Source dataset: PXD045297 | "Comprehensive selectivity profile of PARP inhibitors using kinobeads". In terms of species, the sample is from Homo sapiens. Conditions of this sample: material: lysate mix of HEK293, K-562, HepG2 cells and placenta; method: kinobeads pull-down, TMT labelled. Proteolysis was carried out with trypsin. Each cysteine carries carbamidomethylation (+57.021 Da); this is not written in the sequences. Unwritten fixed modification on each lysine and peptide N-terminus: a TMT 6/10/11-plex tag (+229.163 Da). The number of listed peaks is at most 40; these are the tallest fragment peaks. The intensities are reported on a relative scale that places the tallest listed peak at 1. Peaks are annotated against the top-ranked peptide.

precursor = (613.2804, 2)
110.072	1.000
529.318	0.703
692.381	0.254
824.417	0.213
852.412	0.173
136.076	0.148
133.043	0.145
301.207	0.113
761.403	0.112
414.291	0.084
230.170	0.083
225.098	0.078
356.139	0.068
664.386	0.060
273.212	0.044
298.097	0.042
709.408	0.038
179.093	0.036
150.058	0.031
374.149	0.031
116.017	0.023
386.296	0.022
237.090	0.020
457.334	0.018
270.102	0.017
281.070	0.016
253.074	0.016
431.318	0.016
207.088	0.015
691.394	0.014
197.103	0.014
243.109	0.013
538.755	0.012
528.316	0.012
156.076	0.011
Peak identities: imm H = 110.072, b3 = 529.318, b4 = 692.381, a5 = 824.417, b5 = 852.412, imm Y = 136.076, imm C(cam) = 133.043, b1 = 301.207, b2 = 414.291, cleaved tag = 230.170, HS internal = 225.098, y3-H2O = 356.139, a4 = 664.386, a1 = 273.212, CH internal = 298.097, y1 = 150.058, y3 = 374.149, a2 = 386.296, y2 = 237.090, CH-CO internal = 270.102, HS-H2O internal = 207.088, HS-CO internal = 197.103, b7^2 = 538.755
Leading candidate: ALDYCHSM [99%]
PTMs: only the fixed ones; Precursor mass error: -0.6 ppm; Share of listed intensity explained: 91%; Peptide ends: one end was not made by the enzyme; Stretches of unproven order: none